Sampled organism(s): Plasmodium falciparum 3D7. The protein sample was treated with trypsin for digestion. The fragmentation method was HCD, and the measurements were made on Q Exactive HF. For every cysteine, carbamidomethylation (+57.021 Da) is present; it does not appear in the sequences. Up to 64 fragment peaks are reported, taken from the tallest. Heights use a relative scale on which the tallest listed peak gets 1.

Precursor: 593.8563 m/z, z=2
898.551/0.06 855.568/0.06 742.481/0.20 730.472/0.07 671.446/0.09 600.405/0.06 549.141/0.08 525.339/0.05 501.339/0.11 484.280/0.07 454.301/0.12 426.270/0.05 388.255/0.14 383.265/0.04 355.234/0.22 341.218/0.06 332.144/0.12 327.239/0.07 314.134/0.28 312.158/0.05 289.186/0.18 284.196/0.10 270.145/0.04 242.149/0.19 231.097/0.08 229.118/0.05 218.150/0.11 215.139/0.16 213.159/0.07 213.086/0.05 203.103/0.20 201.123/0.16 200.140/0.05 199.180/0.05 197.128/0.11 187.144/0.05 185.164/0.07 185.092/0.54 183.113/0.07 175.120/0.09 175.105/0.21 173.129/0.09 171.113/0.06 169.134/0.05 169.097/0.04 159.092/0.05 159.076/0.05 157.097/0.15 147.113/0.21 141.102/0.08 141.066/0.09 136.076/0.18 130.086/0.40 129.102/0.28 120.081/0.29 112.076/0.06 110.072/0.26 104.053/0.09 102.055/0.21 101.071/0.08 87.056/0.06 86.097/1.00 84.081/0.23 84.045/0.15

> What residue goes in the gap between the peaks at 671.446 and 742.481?
Spacing 71.035 -> alanine (A), residue mass 71.037.

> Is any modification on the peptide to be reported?
The answer is no.

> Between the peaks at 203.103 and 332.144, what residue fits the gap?
The observed gap, 129.041, agrees with the residue mass of glutamate (E), 129.043.

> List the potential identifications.
  TTEIAAVIVAAK	very strong, 99%

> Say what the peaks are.
ion	m/z
Imm-E-18	84.045
Imm-K-17	84.081
Imm-L/I	86.097
Imm-E	102.055
y1-18	129.102
y1-17	130.086
y1	147.113
int(AV)	171.113
a2	175.105
b2-18	185.092
int(VI-28)	185.164
y2-18	200.140
y2-17	201.123
b2	203.103
int(TE-18)	213.086
int(VI)	213.159
y2	218.150
int(TE)	231.097
int(AAV)	242.149
int(AVI)	284.196
y3	289.186
b3-18	314.134
b3	332.144
int(IAAV)	355.234
int(AVIV)	383.265
y4	388.255
y5	501.339
y6	600.405
y7	671.446
y8	742.481
y9	855.568

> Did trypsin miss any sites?
No missed cleavages.

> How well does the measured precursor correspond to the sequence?
The calculated m/z comes out at 593.8557, for an error of +1.0 ppm.